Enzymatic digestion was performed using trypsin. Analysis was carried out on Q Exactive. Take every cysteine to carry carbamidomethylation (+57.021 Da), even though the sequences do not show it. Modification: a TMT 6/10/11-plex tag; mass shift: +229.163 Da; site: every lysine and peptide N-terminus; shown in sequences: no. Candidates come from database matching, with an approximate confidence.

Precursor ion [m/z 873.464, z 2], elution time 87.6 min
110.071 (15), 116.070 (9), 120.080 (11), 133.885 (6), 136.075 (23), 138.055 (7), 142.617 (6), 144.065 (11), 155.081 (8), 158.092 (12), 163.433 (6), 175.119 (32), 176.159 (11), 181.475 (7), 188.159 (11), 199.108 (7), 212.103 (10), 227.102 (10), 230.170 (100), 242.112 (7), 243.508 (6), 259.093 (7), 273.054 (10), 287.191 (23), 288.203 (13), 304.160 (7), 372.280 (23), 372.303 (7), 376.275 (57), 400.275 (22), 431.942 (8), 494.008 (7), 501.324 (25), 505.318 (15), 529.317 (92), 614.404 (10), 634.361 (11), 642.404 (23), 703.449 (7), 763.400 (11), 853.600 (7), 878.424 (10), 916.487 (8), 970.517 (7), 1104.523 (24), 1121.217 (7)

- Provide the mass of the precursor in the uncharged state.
  In daltons, 1744.913, from (m/z − 1.00728) × 2.

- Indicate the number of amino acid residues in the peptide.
  Number of residues: 11.

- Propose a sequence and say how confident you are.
  GLELPEDEEEK (confident)

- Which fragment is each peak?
  whole tag 230.170, b3 529.317, y1 376.275, a3 501.324, y7 1104.523, b4 642.404, a2 372.280, b1 287.191, b2 400.275, y2 505.318, y3 634.361, y4 763.400, y5 878.424, a4 614.404, int PE 227.102, int EE 259.093, int PE-CO 199.108

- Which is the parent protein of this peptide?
  Putative heat shock protein HSP 90-alpha A5 (HSP90AA5P, Q58FG0), residues 233 to 243; the same sequence is also encoded elsewhere (other genes: 4).